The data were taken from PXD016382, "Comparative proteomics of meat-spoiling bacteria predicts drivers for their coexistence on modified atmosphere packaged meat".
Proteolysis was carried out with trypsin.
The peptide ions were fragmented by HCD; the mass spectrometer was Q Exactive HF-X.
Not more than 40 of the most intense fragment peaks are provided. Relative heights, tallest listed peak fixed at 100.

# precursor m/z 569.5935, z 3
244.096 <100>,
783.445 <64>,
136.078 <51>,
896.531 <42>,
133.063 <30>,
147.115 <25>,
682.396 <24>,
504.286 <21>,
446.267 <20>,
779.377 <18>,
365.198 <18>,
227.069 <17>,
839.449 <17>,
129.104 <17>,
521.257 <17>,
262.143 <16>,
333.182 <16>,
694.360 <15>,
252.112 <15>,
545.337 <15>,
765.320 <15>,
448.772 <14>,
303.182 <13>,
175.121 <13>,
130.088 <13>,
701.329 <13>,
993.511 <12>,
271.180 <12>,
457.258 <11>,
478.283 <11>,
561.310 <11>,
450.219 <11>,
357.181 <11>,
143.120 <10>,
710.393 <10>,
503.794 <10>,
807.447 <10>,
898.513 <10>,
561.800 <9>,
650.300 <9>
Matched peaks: 136.078 imm. Y, 175.121 y1, 252.112 b2, 303.182 y3, 365.198 b3, 450.219 y4, 457.258 y5-CH4SO, 478.283 b4, 521.257 y5, 650.300 y6, 701.329 y7-CH4SO, 779.377 b7
Candidate: NHLIEDGYDEAM[Oxidation]GAR - very strong, 99%
Mods: oxidation on M12; Chemical formula: C70H107N21O27S; Calculated mass: 1705.7366 Da; Backbone bonds with an ion: 9 of 14; Observed mass: 1705.759 Da